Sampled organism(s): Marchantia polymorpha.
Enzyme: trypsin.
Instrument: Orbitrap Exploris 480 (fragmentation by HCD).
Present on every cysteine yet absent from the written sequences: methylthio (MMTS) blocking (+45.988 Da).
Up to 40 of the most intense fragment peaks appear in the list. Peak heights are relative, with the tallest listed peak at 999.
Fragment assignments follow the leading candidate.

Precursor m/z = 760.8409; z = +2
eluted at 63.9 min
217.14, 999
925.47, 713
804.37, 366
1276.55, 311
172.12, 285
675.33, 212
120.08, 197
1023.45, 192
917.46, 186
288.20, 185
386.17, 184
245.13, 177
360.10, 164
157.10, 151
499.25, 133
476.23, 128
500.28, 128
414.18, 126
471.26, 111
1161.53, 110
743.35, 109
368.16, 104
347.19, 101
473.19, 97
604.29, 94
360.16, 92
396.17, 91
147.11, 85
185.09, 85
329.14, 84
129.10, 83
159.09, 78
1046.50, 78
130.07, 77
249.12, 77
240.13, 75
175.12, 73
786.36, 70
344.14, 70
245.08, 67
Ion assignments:
ion	m/z
y1 +K	147.11
y3 +AE	347.19
y4 +E	476.23
y5 +Q	604.29
y6 +A	675.33
y7 +E	804.37
y8 +I	917.46
y9 +E	1046.50
y10 +D	1161.53
y11 +D	1276.55
b2 +ML	245.13
b3 +D	360.16
y1-H2O	129.10
y7-H2O	786.36
a2	217.14
internal DE	245.08
internal EAQ	329.14
internal LDD	344.14
internal DDE	360.10
internal LDDE	473.19
Best candidate: MLDDEIEAQEAEK
Confidence: high
Modifications: none
Elemental formula: C62H101N15O27S
Monoisotopic mass: 1519.6712 Da
Mass error: -2.6 ppm
Bond coverage: 10 of 12
Neutral mass: 1519.667 Da